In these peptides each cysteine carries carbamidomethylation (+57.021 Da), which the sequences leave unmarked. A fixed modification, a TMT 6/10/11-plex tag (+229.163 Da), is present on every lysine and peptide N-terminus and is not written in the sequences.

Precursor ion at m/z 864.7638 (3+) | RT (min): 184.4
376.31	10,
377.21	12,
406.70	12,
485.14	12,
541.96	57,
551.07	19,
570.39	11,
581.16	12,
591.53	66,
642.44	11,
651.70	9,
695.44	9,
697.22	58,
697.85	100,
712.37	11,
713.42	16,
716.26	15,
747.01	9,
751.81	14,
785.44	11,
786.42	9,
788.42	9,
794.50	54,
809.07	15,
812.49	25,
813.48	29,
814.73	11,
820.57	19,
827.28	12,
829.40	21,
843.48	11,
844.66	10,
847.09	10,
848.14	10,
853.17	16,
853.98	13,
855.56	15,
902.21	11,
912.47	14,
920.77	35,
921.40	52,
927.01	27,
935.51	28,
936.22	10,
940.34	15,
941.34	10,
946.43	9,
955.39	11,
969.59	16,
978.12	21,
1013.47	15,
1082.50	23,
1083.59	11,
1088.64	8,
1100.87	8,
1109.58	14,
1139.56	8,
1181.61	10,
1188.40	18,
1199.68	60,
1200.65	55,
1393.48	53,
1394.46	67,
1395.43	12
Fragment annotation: {"642.44": "b4", "695.44": "b5-H2O", "697.22": "y12(2+)", "713.42": "b5", "747.01": "y13(2+)", "794.50": "b6-H2O", "812.49": "b6", "940.34": "y8", "941.34": "y8 isotope", "978.12": "b16-H2O(2+)", "1082.50": "y20(2+) or b9-H2O", "1199.68": "b10", "1200.65": "b10 isotope", "1393.48": "y12"}
Match: LSLVAVSNSVPQDICCMAADGR (probable)
Modified residues: only the fixed ones
Molecular formula: C104[13C]4H183N30[15N]O36S3
Theoretical neutral mass: 2591.2709 Da
Mass error: -0.5 ppm
Explained intensity: 30%
Taxon: Homo sapiens
Residues whose order the peaks leave open: L1-V4, S7-S9, P11-I14, C15-R22

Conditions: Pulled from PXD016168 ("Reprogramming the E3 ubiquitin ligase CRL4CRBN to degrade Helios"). The sample material stems from Homo sapiens. The sample: run type: fraction series; strain: Jurkat; material: cells; health: T-cell acute lymphoblastic leukemia cell line; time: 4 hours; tmt channels: vehicle (DMSO) x3, ALV1 1 µM, ALV2 1 µM; fraction: 4. Proteolysis: trypsin. For these measurements the instrument was Orbitrap Fusion Lumos and fragmentation was done by CID. The fragment scans are low resolution (about ±0.5 m/z).